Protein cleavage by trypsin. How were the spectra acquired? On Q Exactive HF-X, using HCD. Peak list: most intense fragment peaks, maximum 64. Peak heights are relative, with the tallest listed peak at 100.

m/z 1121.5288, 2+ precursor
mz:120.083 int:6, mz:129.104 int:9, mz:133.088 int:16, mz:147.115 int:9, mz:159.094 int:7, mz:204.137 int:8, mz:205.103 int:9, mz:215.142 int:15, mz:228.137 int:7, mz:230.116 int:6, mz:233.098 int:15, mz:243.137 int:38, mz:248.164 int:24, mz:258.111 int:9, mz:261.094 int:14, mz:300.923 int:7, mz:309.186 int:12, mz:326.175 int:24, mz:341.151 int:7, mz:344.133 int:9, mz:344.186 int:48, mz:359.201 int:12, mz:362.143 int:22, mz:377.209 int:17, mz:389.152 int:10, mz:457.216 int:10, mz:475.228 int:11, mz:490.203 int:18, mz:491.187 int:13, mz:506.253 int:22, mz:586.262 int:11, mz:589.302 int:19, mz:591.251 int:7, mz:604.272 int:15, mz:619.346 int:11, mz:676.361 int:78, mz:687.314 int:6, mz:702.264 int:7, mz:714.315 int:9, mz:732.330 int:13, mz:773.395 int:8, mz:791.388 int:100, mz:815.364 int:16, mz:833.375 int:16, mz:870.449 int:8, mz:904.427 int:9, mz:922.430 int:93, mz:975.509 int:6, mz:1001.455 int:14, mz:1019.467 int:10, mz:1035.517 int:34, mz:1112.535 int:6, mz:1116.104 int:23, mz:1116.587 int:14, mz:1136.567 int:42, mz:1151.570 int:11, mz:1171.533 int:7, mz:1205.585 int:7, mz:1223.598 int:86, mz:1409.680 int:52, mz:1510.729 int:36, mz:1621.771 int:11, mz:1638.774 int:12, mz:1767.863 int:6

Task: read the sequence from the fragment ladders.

The 2+ precursor ion, m/z 1121.5288, has neutral mass 2241.043 Da.

We read the y series from the C-terminus, starting from water plus a proton (19.018):
y1 147.115: +128.097 = K
y2 248.164: +101.049 = T
y3 377.209: +129.045 = E
y4 506.253: +129.044 = E
y6 676.361: +170.108 = a gap consistent with A + V, or G + L/I
y7 791.388: +115.027 = possibly D
y8 922.430: +131.042 = M
y9 1035.517: +113.087 = L/I
y10 1136.567: +101.050 = T
y11 1223.598: +87.031 = S
y12 1409.680: +186.082 = W
y13 1510.729: +101.049 = T
Step from the final y ion to the whole peptide (MH+): 731.32 = an unread stretch

b series from the N-terminal end, starting value H+ (1.007):
b2 243.137: +242.130 = a gap consistent with E + L/I, or K + N
b3 344.186: +101.049 = T
b4 475.228: +131.042 = M
b5 604.272: +129.044 = E
b6 732.330: +128.058 = Q
b7 833.375: +101.045 = T
b8 1019.467: +186.092 = W

These steps get as far as [gap 242.130]TMEQTWSTLM[gap 115.027][gap 170.108]EETK, leaving the gaps open. Any L could be I.

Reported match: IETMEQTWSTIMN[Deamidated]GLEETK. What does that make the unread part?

242.130: IE, 242.127 by calculation
115.027: N[Deamidated], 115.027 by calculation
170.108: GL, 170.106 by calculation
The peptide's calculated mass is 2241.018 Da.

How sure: 0.99
Explained peaks: {"129.104": "y1-H2O", "147.115": "y1", "159.094": "Imm-W", "205.103": "int. TM-CO", "215.142": "a2", "230.116": "int. QT", "233.098": "int. TM", "243.137": "b2", "248.164": "y2", "258.111": "int. EQ", "261.094": "int. ME", "326.175": "b3-H2O", "344.133": "int. ETM-H2O", "344.186": "b3", "359.201": "y3-H2O", "362.143": "int. ETM", "377.209": "y3", "389.152": "int. MEQ", "457.216": "b4-H2O", "475.228": "b4", "490.203": "int. TMEQ", "491.187": "int. ETME", "506.253": "y4", "586.262": "b5-H2O", "604.272": "b5", "676.361": "y6", "714.315": "b6-H2O", "732.330": "b6", "791.388": "y7", "815.364": "b7-H2O", "833.375": "b7", "904.427": "y8-H2O", "922.430": "y8", "1001.455": "b8-H2O", "1019.467": "b8", "1035.517": "y9", "1112.535": "prec-H2O^2+", "1136.567": "y10", "1205.585": "y11-H2O", "1223.598": "y11", "1409.680": "y12", "1510.729": "y13", "1621.771": "y14-NH3"}